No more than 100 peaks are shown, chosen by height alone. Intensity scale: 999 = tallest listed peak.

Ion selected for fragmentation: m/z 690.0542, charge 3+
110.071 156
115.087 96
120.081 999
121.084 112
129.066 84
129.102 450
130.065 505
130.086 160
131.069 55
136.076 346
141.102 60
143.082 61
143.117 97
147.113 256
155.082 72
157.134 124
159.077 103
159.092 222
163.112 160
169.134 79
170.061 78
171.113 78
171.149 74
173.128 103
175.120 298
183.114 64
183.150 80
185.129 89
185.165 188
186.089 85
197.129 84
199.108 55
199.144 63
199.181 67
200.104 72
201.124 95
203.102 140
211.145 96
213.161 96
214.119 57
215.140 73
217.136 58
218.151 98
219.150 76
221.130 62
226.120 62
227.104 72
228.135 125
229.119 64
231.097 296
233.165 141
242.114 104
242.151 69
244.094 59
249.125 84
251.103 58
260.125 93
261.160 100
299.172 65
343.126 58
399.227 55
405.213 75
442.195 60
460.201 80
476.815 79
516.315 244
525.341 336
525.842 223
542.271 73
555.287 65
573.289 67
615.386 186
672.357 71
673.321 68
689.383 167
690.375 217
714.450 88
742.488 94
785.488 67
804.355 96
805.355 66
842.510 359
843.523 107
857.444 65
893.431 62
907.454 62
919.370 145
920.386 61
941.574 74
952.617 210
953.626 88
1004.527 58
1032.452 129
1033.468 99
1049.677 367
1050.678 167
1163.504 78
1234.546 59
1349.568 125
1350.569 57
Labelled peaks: y1-H2O+ 129.102, y1-NH3+ 130.086, y1+ 147.113, y2-NH3+ 201.124, y2+ 218.151, b4-H2O+ 343.126, b5-H2O+ 442.195, b5+ 460.201, y5+ 516.315, b6+ 573.289, y6+ 615.386, b7+ 672.357, y7+ 714.450, y8+ 785.488, y9+ 842.510, b9+ 857.444, y10+ 941.574
Ranking:
1. SGDTVLVNAAAGAVGAVVGQIAK (prob. 0.99)
Formula: C89H154N26O30
Theoretical neutral mass: 2067.1324 Da
Error: +4.0 ppm
Share of listed intensity explained: 19%
Cleavages seen: 12 of 22
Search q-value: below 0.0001
Taxon: Oryctolagus cuniculus
Observed mass: 2067.141 Da
Order not shown by the fragments: S1-V5, N8-A9, A10-A13, G19-I21
Apparently also in the isolation window: TGTFVVIDAMLDMMHTER, 3+, precursor 689.66. Ions: b2+ 159.077, y1+ 175.120, b3+ 260.125, y4+ 542.271, y6+ 804.355, y9+ 1163.504, y10+ 1234.546, y11+ 1349.568

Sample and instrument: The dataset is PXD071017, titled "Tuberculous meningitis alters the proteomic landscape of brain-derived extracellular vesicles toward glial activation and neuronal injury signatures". The sample was taken from Oryctolagus cuniculus. Sample details: material: brain-derived extracellular vesicles. The proteins underwent trypsin digestion. Data were collected on Orbitrap Exploris 240.